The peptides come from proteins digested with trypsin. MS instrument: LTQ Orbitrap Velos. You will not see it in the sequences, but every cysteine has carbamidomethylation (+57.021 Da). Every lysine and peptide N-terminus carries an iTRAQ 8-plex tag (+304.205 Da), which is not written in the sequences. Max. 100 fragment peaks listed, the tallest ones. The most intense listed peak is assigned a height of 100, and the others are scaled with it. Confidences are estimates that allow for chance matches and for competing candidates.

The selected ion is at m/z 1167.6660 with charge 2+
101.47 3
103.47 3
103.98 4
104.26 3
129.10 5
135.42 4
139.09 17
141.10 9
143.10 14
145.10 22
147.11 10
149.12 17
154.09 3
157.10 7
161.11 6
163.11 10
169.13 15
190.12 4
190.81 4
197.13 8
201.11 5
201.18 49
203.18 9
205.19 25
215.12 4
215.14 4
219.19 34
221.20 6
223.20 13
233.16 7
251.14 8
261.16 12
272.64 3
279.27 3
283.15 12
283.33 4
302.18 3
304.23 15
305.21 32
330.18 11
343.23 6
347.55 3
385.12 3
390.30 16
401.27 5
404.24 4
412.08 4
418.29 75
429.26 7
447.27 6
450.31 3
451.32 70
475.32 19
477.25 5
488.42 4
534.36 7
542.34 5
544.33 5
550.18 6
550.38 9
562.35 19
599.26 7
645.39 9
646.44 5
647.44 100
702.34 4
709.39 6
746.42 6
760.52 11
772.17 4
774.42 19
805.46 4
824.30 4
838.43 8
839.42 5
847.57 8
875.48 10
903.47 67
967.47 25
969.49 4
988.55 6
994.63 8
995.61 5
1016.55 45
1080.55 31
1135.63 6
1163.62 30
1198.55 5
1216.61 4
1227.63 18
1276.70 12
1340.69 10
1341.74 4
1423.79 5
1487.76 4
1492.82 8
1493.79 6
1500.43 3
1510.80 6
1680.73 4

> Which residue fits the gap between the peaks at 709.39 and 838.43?
It works out to 129.04, which fits glutamate (E) (residue mass 129.04).

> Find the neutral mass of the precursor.
Using (m/z − 1.00728) × 2, the mass is 2333.317 Da.

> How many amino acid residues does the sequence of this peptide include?
15 residues.

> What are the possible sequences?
{"IGSM[+15.9949]EEIFLFSLPVK": 0.99}

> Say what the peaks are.
y3 (647.44) | b1 (418.29) | y1 (451.32) | b6-CH4SO (903.47) | b7-CH4SO (1016.55) | tag ion (305.21) | b7 (1080.55) | b8-CH4SO (1163.62) | b6 (967.47) | b3 (562.35) | b2 (475.32) | b5-CH4SO (774.42) | b8 (1227.63) | a1 (390.30) | b9-CH4SO (1276.70) | y4 (760.52) | b9 (1340.69) | b4-CH4SO (645.39) | y2 (550.38) | y6 (994.63) | y5 (847.57) | b5 (838.43) | a3 (534.36) | b11-CH4SO (1510.80) | b4 (709.39) | b3-H2O (544.33) | b10 (1487.76)